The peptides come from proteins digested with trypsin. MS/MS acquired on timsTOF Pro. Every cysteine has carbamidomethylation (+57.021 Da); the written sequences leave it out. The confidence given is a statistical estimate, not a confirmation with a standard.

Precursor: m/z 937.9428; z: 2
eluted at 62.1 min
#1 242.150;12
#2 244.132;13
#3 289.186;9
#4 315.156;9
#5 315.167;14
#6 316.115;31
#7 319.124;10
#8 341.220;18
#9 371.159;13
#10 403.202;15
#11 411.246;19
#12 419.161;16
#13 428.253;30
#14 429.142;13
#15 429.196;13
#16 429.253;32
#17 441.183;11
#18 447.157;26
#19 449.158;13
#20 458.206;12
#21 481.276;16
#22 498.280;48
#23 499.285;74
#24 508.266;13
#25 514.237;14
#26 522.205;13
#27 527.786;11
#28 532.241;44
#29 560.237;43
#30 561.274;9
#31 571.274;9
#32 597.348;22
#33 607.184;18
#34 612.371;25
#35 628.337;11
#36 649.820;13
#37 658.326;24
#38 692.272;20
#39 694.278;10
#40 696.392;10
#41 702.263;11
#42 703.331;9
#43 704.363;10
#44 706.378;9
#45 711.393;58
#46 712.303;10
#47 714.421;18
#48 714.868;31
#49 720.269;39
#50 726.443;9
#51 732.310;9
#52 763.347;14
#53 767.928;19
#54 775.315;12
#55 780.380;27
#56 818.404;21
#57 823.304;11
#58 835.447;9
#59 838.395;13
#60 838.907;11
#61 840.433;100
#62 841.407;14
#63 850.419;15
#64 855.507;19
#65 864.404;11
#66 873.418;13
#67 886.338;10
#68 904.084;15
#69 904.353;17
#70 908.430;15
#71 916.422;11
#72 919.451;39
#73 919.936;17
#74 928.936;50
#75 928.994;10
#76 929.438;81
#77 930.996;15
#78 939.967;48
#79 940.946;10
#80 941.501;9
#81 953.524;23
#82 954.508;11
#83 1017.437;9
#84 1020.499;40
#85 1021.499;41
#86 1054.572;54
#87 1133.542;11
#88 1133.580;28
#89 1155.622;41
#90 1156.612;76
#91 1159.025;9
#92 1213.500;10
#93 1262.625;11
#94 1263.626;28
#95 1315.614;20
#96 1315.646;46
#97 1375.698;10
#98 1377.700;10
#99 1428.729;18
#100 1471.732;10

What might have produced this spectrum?
#1 EADMLCTTIENVSHVR | 99%

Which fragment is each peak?
b3 316.115
y3 411.246
a4 419.161
b4-H2O 429.142
b4 447.157
y4 498.280
y9^2 527.786
a5 532.241
b5 560.237
y5 597.348
y11-NH3^2 649.820
y11^2 658.326
a6 692.272
b6-H2O 702.263
y6 711.393
y12^2 714.868
b6 720.269
y13^2 780.380
y7 840.433
y15-H2O^2 864.404
y15^2 873.418
b8-H2O 904.353
precursor-H2O^2 928.936
precursor-NH3^2 929.438
y8 953.524
b9-H2O 1017.437
y9 1054.572
y10 1155.622
y11 1315.646
y12 1428.729

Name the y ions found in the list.
y3, y4, y5, y6, y7, y8, y9, y10, y11, y12, y13 and y15.

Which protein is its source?
Uncharacterized protein (XAT740_LOCUS53396, A0A816DUB4, Adineta ricciae), residues 100 to 115 (not unique: other genes encoding it, 5).

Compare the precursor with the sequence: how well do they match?
+2.6 ppm, based on a calculated m/z of 937.9404.

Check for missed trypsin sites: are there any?
The peptide contains none.